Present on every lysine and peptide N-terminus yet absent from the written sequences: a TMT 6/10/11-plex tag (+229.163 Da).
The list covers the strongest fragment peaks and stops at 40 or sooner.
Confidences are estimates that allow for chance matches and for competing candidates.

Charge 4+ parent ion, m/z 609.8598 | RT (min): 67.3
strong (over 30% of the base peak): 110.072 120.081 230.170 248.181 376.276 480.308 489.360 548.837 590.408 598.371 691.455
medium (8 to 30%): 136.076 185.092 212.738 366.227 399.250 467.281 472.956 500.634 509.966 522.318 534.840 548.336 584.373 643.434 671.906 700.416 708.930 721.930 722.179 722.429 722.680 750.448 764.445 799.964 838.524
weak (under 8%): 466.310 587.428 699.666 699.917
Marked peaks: 376.276 y(1) +K, 489.360 y(2) +L, 590.408 y(3) +T, 691.455 y(4) +T, 838.524 y(5) +F, 587.428 b(1) +K, 480.308 b(4) 2+ +FPQ, 548.837 b(5) 2+ +H, 366.227 b(5) 3+, 598.371 b(6) 2+ +V, 399.250 b(6) 3+, 671.906 b(7) 2+ +F, 700.416 b(8) 2+ +G, 467.281 b(8) 3+, 764.445 b(9) 2+ +Q, 509.966 b(9) 3+, 799.964 b(10) 2+ +A, 110.072 imm(H), 120.081 imm(F), 230.170 cleaved tag
Candidate: KFPQHVFGQAFTTLK
Estimated confidence: high
Formula: C108[13C]12H185N24[15N]3O26; Calculated monoisotopic mass: 2435.4298 Da; Bonds covered: 12 of 14; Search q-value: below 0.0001; From protein: D-aspartate oxidase (DDO, A0A3Q2HTI1); Location: 200-214; Taxon: Equus caballus; Precursor neutral mass: 2435.410 Da

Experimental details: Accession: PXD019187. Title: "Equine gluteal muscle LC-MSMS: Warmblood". Sample from Equus caballus. Sample conditions: strain: Warmblood; material: gluteus medius muscle; mixed groups: myofibrillar myopathy and control horses in one TMT10 set; extract: RIPA buffer protein extract, tryptic peptides. Enzyme used for proteolysis: trypsin. Analysis was carried out on Q Exactive HF.